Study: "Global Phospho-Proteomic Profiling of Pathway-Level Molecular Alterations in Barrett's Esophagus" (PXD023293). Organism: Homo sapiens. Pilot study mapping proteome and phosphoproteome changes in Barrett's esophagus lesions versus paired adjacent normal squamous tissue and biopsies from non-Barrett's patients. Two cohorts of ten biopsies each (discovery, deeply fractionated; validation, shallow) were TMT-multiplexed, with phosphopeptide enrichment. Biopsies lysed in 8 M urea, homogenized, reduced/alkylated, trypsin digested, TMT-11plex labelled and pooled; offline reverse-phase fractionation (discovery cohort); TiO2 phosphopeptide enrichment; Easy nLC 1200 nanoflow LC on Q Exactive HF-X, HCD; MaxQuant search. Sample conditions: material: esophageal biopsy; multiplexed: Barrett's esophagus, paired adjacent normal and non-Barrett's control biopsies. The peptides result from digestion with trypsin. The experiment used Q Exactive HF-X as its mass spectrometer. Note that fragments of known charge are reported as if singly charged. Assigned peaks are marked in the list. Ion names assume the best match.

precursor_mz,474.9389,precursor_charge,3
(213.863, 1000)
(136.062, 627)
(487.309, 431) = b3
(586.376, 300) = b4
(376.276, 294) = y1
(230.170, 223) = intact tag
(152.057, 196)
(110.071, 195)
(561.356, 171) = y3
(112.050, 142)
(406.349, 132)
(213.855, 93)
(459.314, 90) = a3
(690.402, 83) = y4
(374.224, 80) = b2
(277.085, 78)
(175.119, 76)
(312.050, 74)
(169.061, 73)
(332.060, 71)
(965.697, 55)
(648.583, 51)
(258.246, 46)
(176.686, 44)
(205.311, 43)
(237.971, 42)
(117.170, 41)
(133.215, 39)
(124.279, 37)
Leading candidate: (tmt)-GSLVM(ox)EGQK(tmt) (confidence 99%)
Mods: a TMT 6/10/11-plex tag on the N-terminus, oxidation on M5 and a TMT 6/10/11-plex tag on K9 | Molecular formula: C55[13C]8H109N13[15N]2O19S | Precursor mass error: -0.4 ppm | Explained intensity: 35% | Cleavages seen: 6 of 8 | Protein's organism: Homo sapiens | Neutral mass: 1421.795 Da | Order not shown by the fragments: G1-S2, G7-Q8